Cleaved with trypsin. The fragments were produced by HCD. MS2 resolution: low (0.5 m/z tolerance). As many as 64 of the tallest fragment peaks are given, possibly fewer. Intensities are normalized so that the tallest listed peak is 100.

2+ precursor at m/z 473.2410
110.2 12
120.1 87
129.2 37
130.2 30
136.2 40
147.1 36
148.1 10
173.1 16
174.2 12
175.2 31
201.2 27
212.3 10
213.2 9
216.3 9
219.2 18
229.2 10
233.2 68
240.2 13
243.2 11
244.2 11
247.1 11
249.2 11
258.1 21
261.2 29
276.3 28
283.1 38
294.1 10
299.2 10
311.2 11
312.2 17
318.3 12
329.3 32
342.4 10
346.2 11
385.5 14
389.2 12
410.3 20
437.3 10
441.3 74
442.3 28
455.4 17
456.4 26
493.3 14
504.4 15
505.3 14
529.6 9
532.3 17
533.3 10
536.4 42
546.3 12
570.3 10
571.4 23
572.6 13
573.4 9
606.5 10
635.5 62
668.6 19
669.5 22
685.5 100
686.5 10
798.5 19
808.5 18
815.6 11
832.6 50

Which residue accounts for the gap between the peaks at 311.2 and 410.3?
Spacing 99.1 -> valine (V), residue mass 99.1.

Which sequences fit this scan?
1. M(ox)YVFLEK (very strong, 99%)

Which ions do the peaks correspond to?
y1-H2O 129.2
Imm-Y 136.2
y1 147.1
y2 276.3
a2 283.1
b2 311.2
y5^2 318.3
y3 389.2
b3 410.3
y4 536.4
y5 635.5
y6 798.5

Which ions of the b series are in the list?
b2 and b3.

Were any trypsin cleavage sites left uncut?
It has none.